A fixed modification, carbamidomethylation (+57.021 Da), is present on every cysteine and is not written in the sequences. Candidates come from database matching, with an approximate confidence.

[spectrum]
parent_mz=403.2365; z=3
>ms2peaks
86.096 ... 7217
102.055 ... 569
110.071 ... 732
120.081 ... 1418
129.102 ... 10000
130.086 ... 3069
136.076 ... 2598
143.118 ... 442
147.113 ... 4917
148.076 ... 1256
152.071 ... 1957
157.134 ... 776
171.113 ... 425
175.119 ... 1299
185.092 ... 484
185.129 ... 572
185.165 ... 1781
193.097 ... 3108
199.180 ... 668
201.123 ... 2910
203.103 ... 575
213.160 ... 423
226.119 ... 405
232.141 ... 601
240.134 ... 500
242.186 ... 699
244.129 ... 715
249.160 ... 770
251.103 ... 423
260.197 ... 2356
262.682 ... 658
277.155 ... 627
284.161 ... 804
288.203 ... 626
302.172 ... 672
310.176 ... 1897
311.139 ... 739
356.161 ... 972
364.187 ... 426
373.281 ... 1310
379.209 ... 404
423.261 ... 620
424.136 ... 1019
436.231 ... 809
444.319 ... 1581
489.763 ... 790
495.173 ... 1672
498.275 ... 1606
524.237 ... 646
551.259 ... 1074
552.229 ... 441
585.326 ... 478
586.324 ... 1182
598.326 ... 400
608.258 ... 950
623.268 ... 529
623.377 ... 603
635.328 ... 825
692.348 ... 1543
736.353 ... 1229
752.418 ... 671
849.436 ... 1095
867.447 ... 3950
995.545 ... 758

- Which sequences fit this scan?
  KN(+0.98)IVYELSLK (almost certain, 99%)

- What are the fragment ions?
  86.096 = imm. L/I | 102.055 = imm. E | 129.102 = y1-H2O | 130.086 = y1-NH3 | 136.076 = imm. Y | 147.113 = y1 | 226.119 = b2-H2O | 242.186 = y2-H2O | 244.129 = b2 | 260.197 = y2 | 310.176 = b5++ | 752.418 = y6

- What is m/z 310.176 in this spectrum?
  For m/z 310.176, the assignment is b5++: the first 5 residues (KNIVY), charge 2+.

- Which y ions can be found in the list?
  y1, y2 and y6.